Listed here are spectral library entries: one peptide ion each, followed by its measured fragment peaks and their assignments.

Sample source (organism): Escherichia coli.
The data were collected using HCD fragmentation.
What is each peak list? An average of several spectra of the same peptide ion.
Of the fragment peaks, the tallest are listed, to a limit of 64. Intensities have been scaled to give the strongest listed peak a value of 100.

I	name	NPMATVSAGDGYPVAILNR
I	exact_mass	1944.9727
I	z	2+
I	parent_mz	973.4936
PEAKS
mz=136.061 int=14
mz=136.075 int=16 Y immonium
mz=152.056 int=12
mz=153.102 int=13
mz=158.092 int=12 y1-NH3+
mz=159.091 int=10
mz=159.113 int=20 int. VS-CO
mz=169.133 int=19 int. PV-CO
mz=173.128 int=12 int. TV-CO
mz=175.119 int=56 y1+
mz=177.102 int=45
mz=184.108 int=14 a2+
mz=187.107 int=13 int. VS
mz=195.076 int=28 b2-NH3+
mz=197.128 int=25 int. PV
mz=199.071 int=12
mz=201.105 int=21 int. PM-CO
mz=201.123 int=16 int. TV
mz=205.097 int=24
mz=212.103 int=60 b2+
mz=217.081 int=11
mz=229.100 int=30 int. PM
mz=243.133 int=16
mz=261.156 int=11
mz=268.165 int=38 int. PVA
mz=272.135 int=14 y2-NH3+
mz=284.106 int=19
mz=286.121 int=10
mz=289.161 int=13 y2+
mz=300.137 int=30 int. PMA
mz=308.105 int=29
mz=325.132 int=24 b3-H2O+
mz=326.116 int=62 b3-NH3+
mz=343.143 int=58 b3+
mz=353.254 int=12
mz=381.250 int=16 int. PVAI
mz=383.174 int=32
mz=397.152 int=26 b4-NH3+
mz=401.184 int=9 int. PMAT
mz=402.246 int=25 y3+
mz=403.160 int=12
mz=414.180 int=34 b4+
mz=445.192 int=25
mz=447.236 int=11
mz=480.189 int=25
mz=497.216 int=45 b5-H2O+
mz=498.212 int=19 b5-H2O+ M+1
mz=515.229 int=14 b5+
mz=515.329 int=13 y4+
mz=579.259 int=11
mz=586.369 int=17 y5+
mz=596.286 int=18 b6-H2O+
mz=764.357 int=12
mz=782.488 int=55 y7+
mz=911.427 int=10
mz=1002.573 int=100 y9+
mz=1117.600 int=12 y10+
mz=1174.621 int=50 y11+
mz=1245.661 int=33 y12+
mz=1332.690 int=92 y13+
mz=1412.626 int=14
mz=1431.759 int=25 y14+
mz=1532.805 int=35 y15+
mz=1603.846 int=24 y16+
//
Assignment confidence: 99%

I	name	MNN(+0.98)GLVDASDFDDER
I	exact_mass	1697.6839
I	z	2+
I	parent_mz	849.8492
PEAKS
mz=118.824 int=6
mz=129.102 int=6
mz=129.832 int=4
mz=136.076 int=24
mz=147.113 int=5
mz=171.113 int=6 int. GL
mz=175.119 int=27 y1+
mz=181.097 int=7
mz=185.165 int=4
mz=201.069 int=13
mz=201.123 int=5
mz=229.064 int=9 b2-NH3+
mz=229.118 int=7
mz=230.078 int=9 int. NN(+0.98)
mz=246.091 int=21 b2+
mz=258.145 int=7
mz=270.181 int=10 int. GLV
mz=276.102 int=4
mz=287.099 int=16 int. NN(+0.98)G
mz=292.129 int=12
mz=304.161 int=63 y2+
mz=314.153 int=5
mz=325.114 int=6
mz=355.161 int=15
mz=357.213 int=4
mz=361.118 int=9 b3+
mz=361.189 int=4
mz=372.188 int=6
mz=383.155 int=21
mz=389.185 int=6
mz=400.182 int=12 int. NN(+0.98)GL
mz=401.113 int=16 b4-NH3+
mz=418.139 int=11 b4+
mz=419.189 int=17 y3+
mz=438.198 int=12
mz=454.230 int=6
mz=460.258 int=4
mz=468.190 int=4
mz=469.177 int=4 y8-NH3++
mz=470.244 int=5
mz=482.224 int=10
mz=485.218 int=4
mz=486.202 int=16
mz=488.256 int=7
mz=503.228 int=15 a5+
mz=514.196 int=14 b5-NH3+
mz=531.223 int=6 b5+
mz=534.215 int=6 y4+
mz=585.270 int=7
mz=587.319 int=7
mz=602.296 int=4
mz=613.266 int=6 b6-NH3+
mz=681.284 int=27 y5+
mz=796.310 int=12 y6+
mz=883.342 int=32 y7+
mz=954.380 int=48 y8+
mz=1008.483 int=29
mz=1051.395 int=4 y9-H2O+
mz=1052.387 int=5 y9-NH3+
mz=1069.407 int=100 y9+
mz=1168.475 int=65 y10+
mz=1281.561 int=12 y11+
mz=1338.582 int=13 y12+
mz=1453.609 int=17 y13+
//
Assignment confidence: 98%

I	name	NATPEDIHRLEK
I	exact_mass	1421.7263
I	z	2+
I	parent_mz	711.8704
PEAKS
mz=102.056 int=6 E immonium
mz=104.053 int=9
mz=110.072 int=15 H immonium
mz=129.103 int=19 y1-H2O+
mz=130.087 int=7 y1-NH3+
mz=141.066 int=7
mz=147.113 int=14 y1+
mz=158.093 int=20 a2+
mz=169.061 int=10 b2-NH3+
mz=173.092 int=6 int. AT
mz=175.120 int=7
mz=186.088 int=56 b2+
mz=199.109 int=6 int. TP
mz=217.119 int=19
mz=225.098 int=6
mz=244.131 int=7
mz=266.125 int=7
mz=269.126 int=7 b3-H2O+
mz=270.109 int=10 b3-NH3+
mz=287.135 int=24 b3+
mz=314.171 int=62
mz=329.193 int=8
mz=342.132 int=9 int. PED
mz=361.117 int=17
mz=363.177 int=7
mz=373.219 int=14
mz=389.240 int=5 y3+
mz=484.289 int=5
mz=545.341 int=8 y4+
mz=546.275 int=5
mz=555.286 int=7
mz=559.803 int=7 y9-H2O++
mz=560.302 int=8 y9-H2O++ M+1
mz=568.807 int=73 y9++
mz=572.321 int=9
mz=573.316 int=8
mz=590.335 int=7
mz=597.856 int=5
mz=610.325 int=8 y10-H2O++
mz=619.331 int=31 y10++
mz=647.865 int=9
mz=659.838 int=5
mz=682.403 int=12 y5+
mz=694.349 int=7
mz=701.361 int=7
mz=702.377 int=7
mz=702.870 int=14 prec-H2O++
mz=703.365 int=22 prec-NH3++
mz=703.857 int=12 prec-NH3++ M+1
mz=795.485 int=15 y6+
mz=802.414 int=19
mz=803.406 int=11
mz=910.512 int=11 y7+
mz=930.469 int=10
mz=990.508 int=7
mz=1008.516 int=11
mz=1039.561 int=6 y8+
mz=1109.561 int=10
mz=1110.548 int=6
mz=1118.595 int=5 y9-H2O+
mz=1119.593 int=7 y9-H2O+ M+1
mz=1136.607 int=100 y9+
mz=1138.624 int=15
mz=1237.660 int=8 y10+
//
Assignment confidence: 99%

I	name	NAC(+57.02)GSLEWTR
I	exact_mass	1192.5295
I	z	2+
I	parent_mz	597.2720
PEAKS
mz=120.081 int=15
mz=127.051 int=6
mz=129.103 int=22
mz=130.086 int=7
mz=133.043 int=39 C(cam) immonium
mz=133.060 int=9
mz=136.076 int=18
mz=141.066 int=26
mz=143.118 int=6
mz=147.113 int=14
mz=155.082 int=5
mz=157.097 int=7
mz=157.133 int=6
mz=158.092 int=66 a2+
mz=159.093 int=4 W immonium
mz=171.113 int=8
mz=173.128 int=12 int. SL-CO
mz=175.119 int=42 y1+
mz=181.097 int=5
mz=185.128 int=9
mz=185.165 int=6
mz=186.087 int=30 b2+
mz=187.071 int=5
mz=199.108 int=6
mz=200.103 int=6
mz=201.087 int=9
mz=201.123 int=8 int. SL
mz=204.080 int=4 int. AC(+57.02)-CO
mz=205.100 int=5
mz=213.159 int=6
mz=215.048 int=4
mz=218.059 int=7 int. C(+57.02)G
mz=220.071 int=5
mz=226.118 int=4
mz=227.103 int=5
mz=232.074 int=7 int. AC(+57.02)
mz=240.134 int=4
mz=251.152 int=22
mz=276.167 int=14 y2+
mz=287.081 int=8 int. C(+57.02)GS-H2O
mz=305.091 int=8 int. C(+57.02)GS
mz=313.188 int=5
mz=329.091 int=6 b3-NH3+
mz=346.118 int=16 b3+
mz=462.247 int=32 y3+
mz=495.728 int=9 y8-H2O++
mz=504.732 int=8 y8++
mz=573.276 int=4 y4-H2O+
mz=588.294 int=6
mz=588.812 int=7
mz=591.289 int=29 y4+
mz=704.372 int=23 y5+
mz=736.366 int=7
mz=763.345 int=7
mz=791.407 int=27 y6+
mz=830.417 int=5 y7-H2O+
mz=848.426 int=100 y7+
mz=962.462 int=7
mz=990.453 int=5 y8-H2O+
mz=991.433 int=6 y8-NH3+
mz=994.427 int=4
mz=1008.458 int=74 y8+
mz=1079.497 int=7 y9+
mz=1089.479 int=33
//
Assignment confidence: 99%